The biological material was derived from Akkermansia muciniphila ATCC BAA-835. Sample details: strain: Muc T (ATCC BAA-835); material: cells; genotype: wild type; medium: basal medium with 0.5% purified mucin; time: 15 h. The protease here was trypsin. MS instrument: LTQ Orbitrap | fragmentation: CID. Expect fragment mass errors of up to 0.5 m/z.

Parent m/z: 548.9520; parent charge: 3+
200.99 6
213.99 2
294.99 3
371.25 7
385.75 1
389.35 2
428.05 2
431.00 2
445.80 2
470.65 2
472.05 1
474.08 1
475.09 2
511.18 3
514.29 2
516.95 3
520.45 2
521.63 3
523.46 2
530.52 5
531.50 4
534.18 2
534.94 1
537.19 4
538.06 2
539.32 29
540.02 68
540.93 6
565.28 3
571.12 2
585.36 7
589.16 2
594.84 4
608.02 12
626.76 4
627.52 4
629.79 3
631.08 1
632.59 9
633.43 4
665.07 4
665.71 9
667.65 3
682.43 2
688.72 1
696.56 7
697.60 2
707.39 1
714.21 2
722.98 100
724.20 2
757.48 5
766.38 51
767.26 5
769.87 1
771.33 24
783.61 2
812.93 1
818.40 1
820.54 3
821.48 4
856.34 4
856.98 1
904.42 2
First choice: LSDDLC[Carbamidomethyl]SLRPDVVR (confidence 0.99)
Modifications: carbamidomethylation on C6; Formula: C68H117N21O24S; Monoisotopic mass: 1643.8301 Da; Share of listed intensity explained: 40%; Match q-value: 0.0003; Source protein: Ribonuclease R (rnr, B2UQL2); Residues: 350-363; Organism: Akkermansia muciniphila; Order taken from the database: L5-R9, P10-R14
Fragment annotation: 585.36 (y5), 608.02 (y10^2), 665.71 (y11^2), 722.98 (y12^2), 766.38 (y13^2), 200.99 (b2)